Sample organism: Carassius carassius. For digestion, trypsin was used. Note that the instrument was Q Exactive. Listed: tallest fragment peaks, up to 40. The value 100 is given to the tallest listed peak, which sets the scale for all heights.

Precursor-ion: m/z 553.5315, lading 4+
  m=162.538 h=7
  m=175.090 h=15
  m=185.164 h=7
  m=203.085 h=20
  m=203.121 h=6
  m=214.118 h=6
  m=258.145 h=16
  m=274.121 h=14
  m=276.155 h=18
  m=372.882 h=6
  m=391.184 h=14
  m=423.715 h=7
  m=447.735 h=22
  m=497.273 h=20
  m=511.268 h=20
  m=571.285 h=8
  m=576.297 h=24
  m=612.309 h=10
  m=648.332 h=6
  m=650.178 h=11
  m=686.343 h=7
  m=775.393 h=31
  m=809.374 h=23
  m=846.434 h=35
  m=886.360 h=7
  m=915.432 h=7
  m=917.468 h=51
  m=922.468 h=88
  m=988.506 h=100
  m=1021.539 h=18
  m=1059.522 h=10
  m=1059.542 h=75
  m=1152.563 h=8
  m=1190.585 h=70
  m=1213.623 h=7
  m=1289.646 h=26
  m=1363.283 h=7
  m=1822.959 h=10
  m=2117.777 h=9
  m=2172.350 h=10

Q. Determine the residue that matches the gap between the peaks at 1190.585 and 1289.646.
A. Delta = 99.061; match: valine (V) (residue mass 99.068).

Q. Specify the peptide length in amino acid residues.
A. 21 amino acid residues.

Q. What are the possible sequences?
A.
1) DGHKELELVMAAAAAQGKDEK (prob. 0.99)

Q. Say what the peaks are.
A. 175.09: internal MA-CO, 203.09: internal MA, 214.12: internal AAA, 258.15: y2-H2O, 274.12: internal MAA, 276.16: y2, 391.18: y3, 423.72: y8 2+, 511.27: b9 2+, 576.30: y5, 612.31: b11 2+, 686.34: y6-H2O, 775.39: y7, 809.37: b7, 846.43: y8, 917.47: y9, 922.47: b8, 988.51: y10, 1021.54: b9, 1059.54: y11, 1152.56: b10, 1190.59: y12, 1289.65: y13

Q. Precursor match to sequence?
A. From the calculated m/z, 553.5323, an error of -1.5 ppm follows.

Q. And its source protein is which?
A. Neurosecretory protein VGF (vgf, A0A6P6PP39, Carassius auratus), residues 123 to 143.

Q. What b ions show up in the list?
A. b7, b8, b9, b10 and b11.